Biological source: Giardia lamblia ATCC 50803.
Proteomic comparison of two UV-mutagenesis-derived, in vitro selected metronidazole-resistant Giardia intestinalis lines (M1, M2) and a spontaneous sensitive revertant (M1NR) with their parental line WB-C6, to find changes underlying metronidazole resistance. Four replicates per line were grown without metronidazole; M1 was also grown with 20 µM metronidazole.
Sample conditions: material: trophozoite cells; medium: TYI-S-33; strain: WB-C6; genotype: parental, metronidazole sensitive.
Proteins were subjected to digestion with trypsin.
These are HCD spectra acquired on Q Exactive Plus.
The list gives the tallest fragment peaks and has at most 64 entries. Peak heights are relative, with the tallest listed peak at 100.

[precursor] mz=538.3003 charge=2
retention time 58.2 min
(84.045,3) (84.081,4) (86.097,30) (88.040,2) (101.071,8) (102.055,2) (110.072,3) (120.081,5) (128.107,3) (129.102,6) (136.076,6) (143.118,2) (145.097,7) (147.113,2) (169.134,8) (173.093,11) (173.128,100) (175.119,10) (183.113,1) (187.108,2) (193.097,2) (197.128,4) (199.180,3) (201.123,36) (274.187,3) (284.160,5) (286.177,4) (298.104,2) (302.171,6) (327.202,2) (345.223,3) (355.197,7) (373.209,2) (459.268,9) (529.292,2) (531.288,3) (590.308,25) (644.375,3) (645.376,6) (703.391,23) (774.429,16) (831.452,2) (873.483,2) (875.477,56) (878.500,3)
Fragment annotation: y1 = 175.119 | y2 = 274.187 | y3 = 345.223 | y4 = 459.268 | y5 = 590.308 | y6 = 703.391 | y7 = 774.429 | y8 = 875.477 | b2 = 201.123 | b3 = 302.171 | b4 = 373.209 | b2-18 = 183.113 | b3-18 = 284.160 | b4-18 = 355.197 | a2 = 173.128 | precursor-18(2+) = 529.292 | int(TA-28) = 145.097 | int(TA) = 173.093 | int(TAL) = 286.177 | immonium L/I = 86.097
First choice: TVTALMNAVR
Confidence: confident, 99%
Modifications: none
Elemental formula: C45H82N14O14S
Theoretical neutral mass: 1074.5856 Da
Matched intensity: 80%
Backbone bonds with an ion: 8 of 9
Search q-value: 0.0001
Neutral mass: 1074.586 Da
Order not fixed by the main ion series: T1-V2